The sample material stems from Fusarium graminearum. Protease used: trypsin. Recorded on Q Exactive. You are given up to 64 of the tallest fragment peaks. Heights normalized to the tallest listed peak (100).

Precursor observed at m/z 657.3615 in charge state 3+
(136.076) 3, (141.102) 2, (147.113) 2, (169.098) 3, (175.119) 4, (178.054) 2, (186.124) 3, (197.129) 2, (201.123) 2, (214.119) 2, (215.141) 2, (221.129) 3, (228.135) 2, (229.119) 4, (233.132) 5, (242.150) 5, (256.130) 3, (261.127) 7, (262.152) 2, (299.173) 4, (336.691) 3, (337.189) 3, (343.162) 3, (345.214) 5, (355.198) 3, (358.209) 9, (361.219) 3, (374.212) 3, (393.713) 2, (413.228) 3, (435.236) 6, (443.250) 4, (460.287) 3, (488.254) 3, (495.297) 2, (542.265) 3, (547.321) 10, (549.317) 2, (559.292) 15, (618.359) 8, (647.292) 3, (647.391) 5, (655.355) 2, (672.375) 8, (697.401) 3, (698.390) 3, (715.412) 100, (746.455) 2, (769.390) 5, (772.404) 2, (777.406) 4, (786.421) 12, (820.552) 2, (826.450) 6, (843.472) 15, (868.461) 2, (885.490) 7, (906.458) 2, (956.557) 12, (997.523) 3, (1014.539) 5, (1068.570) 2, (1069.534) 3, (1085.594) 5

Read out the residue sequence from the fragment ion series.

The precursor is at m/z 657.3615, its charge is 3+, and its neutral mass is 1969.063 Da.

y ladder, read from the C-terminal end, beginning with water plus a proton (19.018):
y1 175.119: +156.101 = R
y2 262.152: +87.033 = S
y3 361.219: +99.067 = V
y4 460.287: +99.068 = V
y5 547.321: +87.034 = S
y6 618.359: +71.038 = A
y7 715.412: +97.053 = P
y8 843.472: +128.060 = Q
y9 956.557: +113.085 = L/I
y10 1085.594: +129.037 = E
Step from the last y ion to MH+: 884.48 = residues left unassigned

Stepping through the b ions from the N-terminus, beginning from a proton (1.007):
b2 261.127: +260.120 = a gap that fits L/I + M(+15.99), or P + Y (order open)
b3 374.212: +113.085 = L/I
b4 488.254: +114.042 = N
b5 559.292: +71.038 = A
b6 672.375: +113.083 = L/I
b7 786.421: +114.046 = N
b8 885.490: +99.069 = V
b9 1014.539: +129.049 = E

These steps get as far as (260.120 Da)LNALNVELQPASVVSR, leaving the gaps open. Each L may be isoleucine.

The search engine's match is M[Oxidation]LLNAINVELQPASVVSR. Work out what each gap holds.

M[Oxidation]L accounts for the 260.120 gap (calc. 260.119).
The whole peptide comes to 1969.067 Da, against 1969.063 measured.

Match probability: 0.99
Interpreted peaks: internal-PA-CO 141.102 | internal-PA 169.098 | y1+ 175.119 | internal-NV-CO 186.124 | b2-CH4SO+ 197.129 | internal-VE-CO 201.123 | internal-NV 214.119 | internal-LN 228.135 | internal-VE 229.119 | a2+ 233.132 | internal-LQ 242.150 | internal-PAS 256.130 | b2+ 261.127 | y2+ 262.152 | internal-LNA 299.173 | internal-NVE 343.162 | internal-PASV 355.198 | y7++ 358.209 | y3+ 361.219 | b3+ 374.212 | y4+ 460.287 | b4+ 488.254 | b5-CH4SO+ 495.297 | b5-NH3+ 542.265 | y5+ 547.321 | b5+ 559.292 | y6+ 618.359 | b6-NH3+ 655.355 | b6+ 672.375 | y7-H2O+ 697.401 | y7-NH3+ 698.390 | y7+ 715.412 | b7-NH3+ 769.390 | b7+ 786.421 | y8-NH3+ 826.450 | y8+ 843.472 | b8-NH3+ 868.461 | b8+ 885.490 | y9+ 956.557 | b9+ 1014.539 | y10-NH3+ 1068.570 | y10+ 1085.594